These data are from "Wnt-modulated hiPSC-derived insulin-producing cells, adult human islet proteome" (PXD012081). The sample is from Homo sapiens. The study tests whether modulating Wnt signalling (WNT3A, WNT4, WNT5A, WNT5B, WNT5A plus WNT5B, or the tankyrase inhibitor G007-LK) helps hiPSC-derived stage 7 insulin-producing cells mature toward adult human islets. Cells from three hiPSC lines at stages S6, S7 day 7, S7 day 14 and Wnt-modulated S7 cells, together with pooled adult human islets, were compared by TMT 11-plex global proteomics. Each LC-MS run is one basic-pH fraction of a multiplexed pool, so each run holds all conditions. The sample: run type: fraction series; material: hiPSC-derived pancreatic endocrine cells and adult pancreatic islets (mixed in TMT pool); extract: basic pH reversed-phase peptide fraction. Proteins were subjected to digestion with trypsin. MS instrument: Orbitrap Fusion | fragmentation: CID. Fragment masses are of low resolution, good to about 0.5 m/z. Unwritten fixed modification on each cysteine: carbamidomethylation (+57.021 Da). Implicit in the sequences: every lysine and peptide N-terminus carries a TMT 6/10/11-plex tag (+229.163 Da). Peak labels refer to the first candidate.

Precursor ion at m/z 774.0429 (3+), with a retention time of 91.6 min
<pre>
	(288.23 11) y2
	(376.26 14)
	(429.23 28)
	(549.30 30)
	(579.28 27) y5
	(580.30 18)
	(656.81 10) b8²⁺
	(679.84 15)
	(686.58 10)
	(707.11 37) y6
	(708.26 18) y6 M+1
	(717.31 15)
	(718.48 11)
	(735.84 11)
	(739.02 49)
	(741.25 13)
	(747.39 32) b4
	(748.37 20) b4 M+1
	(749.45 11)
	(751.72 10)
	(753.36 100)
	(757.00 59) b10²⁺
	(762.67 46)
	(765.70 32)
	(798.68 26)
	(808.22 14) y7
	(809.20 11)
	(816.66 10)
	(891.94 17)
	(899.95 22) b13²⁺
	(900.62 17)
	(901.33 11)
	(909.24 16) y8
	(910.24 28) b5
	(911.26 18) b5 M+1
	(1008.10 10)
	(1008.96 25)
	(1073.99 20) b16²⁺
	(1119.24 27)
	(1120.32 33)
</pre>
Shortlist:
1. EQM(ox)IYWTDVTTQGSM(ox)IR (prob. 0.99)
Mods: oxidation on M3 and oxidation on M15
Elemental formula: C97[13C]4H159N24[15N]O33S2
Theoretical neutral mass: 2319.1078 Da
Mass error: -0.4 ppm
Share of listed intensity explained: 36%
Backbone bonds with an ion: 10 of 16
Organism: Homo sapiens